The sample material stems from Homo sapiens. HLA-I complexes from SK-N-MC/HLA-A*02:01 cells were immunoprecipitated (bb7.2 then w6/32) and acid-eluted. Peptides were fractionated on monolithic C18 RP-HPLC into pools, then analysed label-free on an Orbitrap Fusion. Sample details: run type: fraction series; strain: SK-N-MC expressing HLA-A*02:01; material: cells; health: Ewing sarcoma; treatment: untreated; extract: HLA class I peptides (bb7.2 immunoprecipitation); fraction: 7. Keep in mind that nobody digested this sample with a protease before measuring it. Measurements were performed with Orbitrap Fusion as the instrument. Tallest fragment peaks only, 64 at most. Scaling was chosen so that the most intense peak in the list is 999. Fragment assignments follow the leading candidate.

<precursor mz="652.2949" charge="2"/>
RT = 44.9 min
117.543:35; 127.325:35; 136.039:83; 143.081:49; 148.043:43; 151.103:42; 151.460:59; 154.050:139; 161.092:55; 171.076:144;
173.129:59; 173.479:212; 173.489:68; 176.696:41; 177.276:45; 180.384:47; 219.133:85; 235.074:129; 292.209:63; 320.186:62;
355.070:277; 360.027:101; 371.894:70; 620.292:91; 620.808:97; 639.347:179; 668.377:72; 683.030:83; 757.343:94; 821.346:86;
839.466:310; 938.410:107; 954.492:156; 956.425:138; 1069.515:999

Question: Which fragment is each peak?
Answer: 171.076: b2-CH4SO+; 219.133: y2+; 235.074: b2+; 320.186: y3+; 620.292: parent-CH4SO++; 639.347: y5+; 757.343: b7-CH4SO+; 821.346: b7+; 839.466: y7+; 954.492: y8+; 1069.515: y9+

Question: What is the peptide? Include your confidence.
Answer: SM[+15.9949]DDTVRYTSL
How sure: 0.99

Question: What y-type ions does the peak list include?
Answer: y2, y3, y5, y7, y8 and y9.

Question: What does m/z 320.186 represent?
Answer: The signal at m/z 320.186 corresponds to y3+, namely the last 3 residues (TSL), charge 1+.

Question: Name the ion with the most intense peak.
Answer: m/z 1069.515 is labelled y9+, which refers to the last 9 residues (DDTVRYTSL), charge 1+.